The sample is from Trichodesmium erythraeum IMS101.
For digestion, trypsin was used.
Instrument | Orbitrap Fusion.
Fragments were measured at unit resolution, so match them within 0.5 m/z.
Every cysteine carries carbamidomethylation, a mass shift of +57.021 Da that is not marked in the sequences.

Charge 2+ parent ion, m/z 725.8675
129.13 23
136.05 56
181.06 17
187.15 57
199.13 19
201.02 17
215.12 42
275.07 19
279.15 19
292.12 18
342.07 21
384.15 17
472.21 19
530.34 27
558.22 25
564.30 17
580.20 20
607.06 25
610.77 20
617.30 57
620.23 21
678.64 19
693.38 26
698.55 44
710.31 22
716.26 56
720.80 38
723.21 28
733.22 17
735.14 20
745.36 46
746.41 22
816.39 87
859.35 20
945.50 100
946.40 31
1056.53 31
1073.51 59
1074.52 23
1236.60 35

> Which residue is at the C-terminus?
R, that is, arginine.

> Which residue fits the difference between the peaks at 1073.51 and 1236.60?
Spacing 163.09 -> tyrosine (Y), residue mass 163.06.

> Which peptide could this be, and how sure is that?
TLYQEAQSQINR
Posterior probability: 99%

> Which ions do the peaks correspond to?
136.05 immonium Y, 187.15 a(2), 215.12 b(2), 384.15 y(3)-H2O, 530.34 y(4), 617.30 y(5), 745.36 y(6), 746.41 y(6) iso1, 816.39 y(7), 945.50 y(8), 946.40 y(8) iso1, 1056.53 y(9)-NH3, 1073.51 y(9), 1074.52 y(9) iso1, 1236.60 y(10)

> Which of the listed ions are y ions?
y4, y5, y6, y7, y8, y9 and y10.